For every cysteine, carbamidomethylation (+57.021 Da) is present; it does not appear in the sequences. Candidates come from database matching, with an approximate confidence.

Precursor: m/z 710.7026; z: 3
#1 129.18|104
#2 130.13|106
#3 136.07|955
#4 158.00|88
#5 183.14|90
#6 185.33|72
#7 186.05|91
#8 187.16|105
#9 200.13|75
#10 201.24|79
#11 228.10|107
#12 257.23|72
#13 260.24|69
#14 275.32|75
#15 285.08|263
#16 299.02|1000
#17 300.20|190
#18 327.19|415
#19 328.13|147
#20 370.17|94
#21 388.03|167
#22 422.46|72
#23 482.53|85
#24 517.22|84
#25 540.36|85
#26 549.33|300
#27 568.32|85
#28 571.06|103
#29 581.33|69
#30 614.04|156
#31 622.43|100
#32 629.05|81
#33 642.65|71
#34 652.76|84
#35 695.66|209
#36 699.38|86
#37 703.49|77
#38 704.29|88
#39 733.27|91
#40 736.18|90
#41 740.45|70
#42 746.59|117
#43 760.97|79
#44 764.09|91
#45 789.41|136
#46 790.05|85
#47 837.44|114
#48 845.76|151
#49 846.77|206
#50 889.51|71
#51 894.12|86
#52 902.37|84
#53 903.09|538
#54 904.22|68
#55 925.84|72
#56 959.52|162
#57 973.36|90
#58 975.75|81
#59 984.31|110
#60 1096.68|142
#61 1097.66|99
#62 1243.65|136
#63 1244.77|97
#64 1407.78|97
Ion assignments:
260.24 y2
388.03 y4
517.22 y5
959.52 y9
1096.68 y10
1243.65 y11
622.43 y11^2+
704.29 y12^2+
789.41 y14^2+
845.76 y15^2+
902.37 y16^2+
984.31 y17^2+
327.19 b2
129.18 y1-H2O
130.13 y1-NH3
370.17 y4-H2O
299.02 a2
136.07 Imm-Y
1097.66 y10 isotope
1244.77 y11 isotope
Interpretation: YYLNGIYFHTLEVEGALK (98%)
Modified residues: none
Molecular formula: C102H148N22O28
Monoisotopic mass: 2129.0833 Da
Precursor error: +1.2 ppm
Bond coverage: 11 of 17

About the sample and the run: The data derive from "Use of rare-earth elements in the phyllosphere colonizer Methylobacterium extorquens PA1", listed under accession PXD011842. Taxon: Methylorubrum extorquens PA1. Sample details: strain: PA1; material: bacterial cells. Proteolysis was carried out with trypsin. Fragmentation: HCD; instrument: Orbitrap Fusion. Expect fragment mass errors of up to 0.5 m/z.